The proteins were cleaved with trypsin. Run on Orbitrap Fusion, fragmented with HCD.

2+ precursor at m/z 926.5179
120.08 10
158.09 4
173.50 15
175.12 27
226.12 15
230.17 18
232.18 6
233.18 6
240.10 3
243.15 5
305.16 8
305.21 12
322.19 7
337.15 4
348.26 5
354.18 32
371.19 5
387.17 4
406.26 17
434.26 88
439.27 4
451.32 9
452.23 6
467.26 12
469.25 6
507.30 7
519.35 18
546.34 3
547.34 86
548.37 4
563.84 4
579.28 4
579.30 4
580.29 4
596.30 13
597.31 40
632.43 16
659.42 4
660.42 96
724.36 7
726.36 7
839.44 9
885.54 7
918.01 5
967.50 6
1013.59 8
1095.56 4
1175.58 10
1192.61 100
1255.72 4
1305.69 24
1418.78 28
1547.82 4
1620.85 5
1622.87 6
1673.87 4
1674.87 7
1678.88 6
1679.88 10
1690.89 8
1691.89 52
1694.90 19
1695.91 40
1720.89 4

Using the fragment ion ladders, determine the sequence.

Neutral mass 1851.021 Da (precursor m/z 926.5179, 2+).

In the y series, reading runs from the C-terminus and begins at water plus a proton (19.018):
y1 175.12: +156.10 = R
y2 322.19: +147.07 = F
y3 469.25: +147.06 = F
y4 597.31: +128.06 = Q
y5 726.36: +129.05 = E
y6 839.44: +113.08 = L/I
y7 967.50: +128.06 = Q
y8 1095.56: +128.06 = Q
y9 1192.61: +97.05 = P
y10 1305.69: +113.08 = L/I
y11 1418.78: +113.09 = L/I
Between the last y ion and the whole peptide (MH+): 433.25 = E with the terminal +304.21

b ladder (N-terminus first), start = proton (1.007):
b1 434.26: +433.25 = E with the terminal +304.21
b2 547.34: +113.08 = L/I
b3 660.42: +113.08 = L/I
b5 885.54: +225.12 = possibly P + Q
b6 1013.59: +128.05 = Q
b8 1255.72: +242.13 = possibly E + L/I

Peptide match [+304.2071]-ELLPQQLEQFFR; calc. mass 1851.022 Da. The masses do not tell L from I, so that choice is not read from the ladders.

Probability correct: 0.99
Labelled peaks: {"175.12": "y1", "322.19": "y2", "469.25": "y3", "597.31": "y4", "726.36": "y5", "839.44": "y6", "967.50": "y7", "1095.56": "y8", "1192.61": "y9", "1305.69": "y10", "1418.78": "y11", "434.26": "b1", "547.34": "b2", "660.42": "b3", "885.54": "b5", "1013.59": "b6", "1255.72": "b8", "158.09": "y1-NH3", "305.16": "y2-NH3", "452.23": "y3-NH3", "579.30": "y4-H2O", "580.29": "y4-NH3", "1175.58": "y9-NH3", "406.26": "a1", "519.35": "a2", "632.43": "a3", "918.01": "p-NH3²⁺", "226.12": "internal-PQ", "354.18": "internal-PQQ", "371.19": "internal-QLE", "467.26": "internal-LPQQ", "596.30": "internal-PQQLE", "724.36": "internal-PQQLEQ", "120.08": "immonium F", "305.21": "whole tag"}